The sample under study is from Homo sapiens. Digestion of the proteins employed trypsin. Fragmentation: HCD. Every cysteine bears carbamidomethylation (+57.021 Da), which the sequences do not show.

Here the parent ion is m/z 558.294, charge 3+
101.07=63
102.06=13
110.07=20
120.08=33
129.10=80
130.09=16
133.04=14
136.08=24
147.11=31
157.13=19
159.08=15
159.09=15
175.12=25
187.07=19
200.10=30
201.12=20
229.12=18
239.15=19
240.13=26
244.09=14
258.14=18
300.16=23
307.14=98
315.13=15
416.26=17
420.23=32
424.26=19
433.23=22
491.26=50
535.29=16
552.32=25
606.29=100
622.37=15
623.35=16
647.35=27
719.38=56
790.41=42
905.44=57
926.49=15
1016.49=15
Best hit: QKLAQAQDALDALCK
How sure: confident, 99%
Alternatives: none
PTMs: only the fixed ones
Elemental formula: C70H121N21O24S
Matched intensity: 81%
Protein match: Tektin-2 (TEKT2, Q9UIF3)
Protein positions: 354-368
Protein's organism: Homo sapiens
Precursor neutral mass: 1671.860 Da
Annotated peaks:
ion	m/z
a1	101.07
b2-H2O^2+	120.08
y1-H2O	129.10
y1-NH3	130.09
imm(C(cam))	133.04
y1	147.11
DA-CO internal	159.08
DA internal	187.07
AQ internal	200.10
LD-CO internal	201.12
LD internal	229.12
b2-H2O	239.15
b2-NH3	240.13
QD internal	244.09
DAL internal	300.16
y2	307.14
AQD internal	315.13
y3	420.23
b4-NH3	424.26
b8-H2O^2+	433.23
y4	491.26
b5-NH3	552.32
y5	606.29
b6-H2O	622.37
b6-NH3	623.35
y6	719.38
y7	790.41
y8	905.44